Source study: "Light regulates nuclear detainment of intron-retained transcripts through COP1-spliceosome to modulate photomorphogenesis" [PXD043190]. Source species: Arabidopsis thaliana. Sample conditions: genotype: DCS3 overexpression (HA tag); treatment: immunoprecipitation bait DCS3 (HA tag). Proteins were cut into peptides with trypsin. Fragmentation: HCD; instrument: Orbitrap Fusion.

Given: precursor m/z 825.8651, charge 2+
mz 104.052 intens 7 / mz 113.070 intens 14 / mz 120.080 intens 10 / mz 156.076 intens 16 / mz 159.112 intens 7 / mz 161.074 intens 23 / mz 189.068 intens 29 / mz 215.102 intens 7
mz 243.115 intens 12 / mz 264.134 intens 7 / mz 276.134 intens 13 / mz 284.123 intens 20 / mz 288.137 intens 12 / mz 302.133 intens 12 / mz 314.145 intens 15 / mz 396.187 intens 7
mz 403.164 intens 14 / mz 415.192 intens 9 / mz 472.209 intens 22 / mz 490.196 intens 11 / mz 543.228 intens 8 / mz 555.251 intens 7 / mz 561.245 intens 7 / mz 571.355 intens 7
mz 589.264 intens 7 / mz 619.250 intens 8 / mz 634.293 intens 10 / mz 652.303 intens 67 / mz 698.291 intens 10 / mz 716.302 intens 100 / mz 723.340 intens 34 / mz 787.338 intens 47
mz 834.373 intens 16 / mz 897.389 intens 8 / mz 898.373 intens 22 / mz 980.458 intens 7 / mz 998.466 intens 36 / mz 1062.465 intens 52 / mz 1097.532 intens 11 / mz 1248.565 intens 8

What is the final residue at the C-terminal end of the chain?
H (histidine).

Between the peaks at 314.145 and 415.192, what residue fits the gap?
Observed difference: 101.047. Matching residue: threonine (T). Residue mass: 101.048.

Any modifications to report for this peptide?
Yes, list oxidation on M11.

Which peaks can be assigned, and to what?
m/z 156.076: y1 +H
m/z 314.145: y3 +GT
m/z 415.192: y4 +T
m/z 619.250: y6 +M[Oxidation]G
m/z 716.302: y7 +P
m/z 787.338: y8 +A
m/z 1062.465: y10 +FQ
m/z 1248.565: y12 +SV
m/z 189.068: b2 +GM
m/z 288.137: b3 +V
m/z 403.164: b4 +D
m/z 490.196: b5 +S
m/z 589.264: b6 +V
m/z 555.251: y6-CH4SO
m/z 652.303: y7-CH4SO
m/z 698.291: y7-H2O
m/z 723.340: y8-CH4SO
m/z 897.389: y9-H2O
m/z 898.373: y9-NH3
m/z 998.466: y10-CH4SO
m/z 1097.532: y11-CH4SO
m/z 161.074: a2
m/z 215.102: internal VD
m/z 276.134: internal FQ
m/z 284.123: internal VDS-H2O
m/z 302.133: internal VDS
m/z 104.052: M immonium
m/z 120.080: F immonium

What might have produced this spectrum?
GMVDSVFQAPM[Oxidation]GTGTH - 99%

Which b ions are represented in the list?
b2, b3, b4, b5 and b6.

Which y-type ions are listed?
y1, y3, y4, y6, y7, y8, y10 and y12.

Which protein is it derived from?
Ribulose bisphosphate carboxylase/oxygenase activase, chloroplastic (RCA, P10896), residues 90 to 105; the same sequence is also encoded elsewhere (other genes: 1).